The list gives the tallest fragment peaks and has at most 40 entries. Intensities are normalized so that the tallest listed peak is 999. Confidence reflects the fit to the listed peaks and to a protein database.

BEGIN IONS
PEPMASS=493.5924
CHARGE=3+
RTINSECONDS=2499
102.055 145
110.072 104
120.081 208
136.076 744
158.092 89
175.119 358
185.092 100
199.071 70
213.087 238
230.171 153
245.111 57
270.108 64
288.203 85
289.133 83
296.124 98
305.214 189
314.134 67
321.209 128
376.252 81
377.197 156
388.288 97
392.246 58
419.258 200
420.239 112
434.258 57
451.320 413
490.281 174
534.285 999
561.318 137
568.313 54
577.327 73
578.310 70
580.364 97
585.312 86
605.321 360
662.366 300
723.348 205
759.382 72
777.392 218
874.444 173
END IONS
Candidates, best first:
1. [TMTpro]-NDAPDTAIAMR 0.99
Formula: C55[13C]7H104N16[15N]2O21S
Error: +2.3 ppm
Explained intensity: 57%
Measured neutral mass: 1477.755 Da
Peak identities:
ion	m/z
b2	534.285
b3	605.321
y1	175.119
y6	662.366
int(PD)	213.087
y7	777.392
b1	419.258
cleaved tag	305.214
y4	490.281
y8	874.444
y3	377.197
y5	561.318
int(PD-CO)	185.092
int(PDT-H2O)	296.124
y1-NH3	158.092
y2-NH3	289.133
a3	577.327
y7-H2O	759.382
int(PDT)	314.134

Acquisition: The sample originates from Arabidopsis thaliana. The sample: material: seedlings; medium: MS solid medium. The enzyme used for digestion was trypsin. Instrument: Q Exactive HF, HCD.